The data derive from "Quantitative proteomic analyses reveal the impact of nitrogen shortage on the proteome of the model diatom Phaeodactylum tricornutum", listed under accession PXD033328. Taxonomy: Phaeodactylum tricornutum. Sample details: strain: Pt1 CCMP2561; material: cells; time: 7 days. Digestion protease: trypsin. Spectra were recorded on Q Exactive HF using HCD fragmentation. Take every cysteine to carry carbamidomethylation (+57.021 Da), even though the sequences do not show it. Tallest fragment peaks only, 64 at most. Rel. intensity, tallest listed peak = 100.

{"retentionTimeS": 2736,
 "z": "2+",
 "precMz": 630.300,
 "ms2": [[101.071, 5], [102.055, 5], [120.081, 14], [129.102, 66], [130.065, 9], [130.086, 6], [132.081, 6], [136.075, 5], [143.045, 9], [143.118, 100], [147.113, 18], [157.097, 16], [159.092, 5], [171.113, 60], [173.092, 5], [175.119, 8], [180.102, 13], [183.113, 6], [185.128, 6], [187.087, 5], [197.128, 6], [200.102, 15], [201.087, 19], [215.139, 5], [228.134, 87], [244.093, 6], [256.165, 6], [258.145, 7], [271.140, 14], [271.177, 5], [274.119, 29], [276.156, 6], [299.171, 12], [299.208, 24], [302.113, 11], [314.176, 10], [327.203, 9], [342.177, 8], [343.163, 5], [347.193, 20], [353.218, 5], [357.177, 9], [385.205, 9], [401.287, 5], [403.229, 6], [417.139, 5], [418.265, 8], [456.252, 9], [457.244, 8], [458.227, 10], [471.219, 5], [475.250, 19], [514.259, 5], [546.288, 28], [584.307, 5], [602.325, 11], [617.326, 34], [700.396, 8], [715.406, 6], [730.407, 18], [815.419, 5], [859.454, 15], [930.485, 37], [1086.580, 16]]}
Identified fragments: 101.071 (imm(Q)); 129.102 (y1-H2O); 130.086 (y1-NH3); 147.113 (y1); 159.092 (imm(W)); 271.177 (y3-H2O); 274.119 (a2); 302.113 (b2); 403.229 (y4); 417.139 (b3); 514.259 (y5-NH3); 602.325 (y6); 715.406 (y7)
Interpretation: DWDQIAQNAAK [probable, 90%]
Mods: none; Chemical formula: C54H82N16O19; Bonds covered: 6 of 10; Taxon: Phaeodactylum tricornutum; Precursor neutral mass: 1258.585 Da; Stretches of unproven order: D1-W2, A6-Q7, N8-A10
Likely also present: AVGVAEIAAQAEK, 2+, precursor 628.85. Ions: 171.113 (b2); 228.134 (b3); 276.156 (y2); 327.203 (b4); 347.193 (y3); 475.250 (y4); 546.288 (y5); 617.326 (y6); 730.407 (y7); 859.454 (y8); 930.485 (y9); 1086.580 (y11)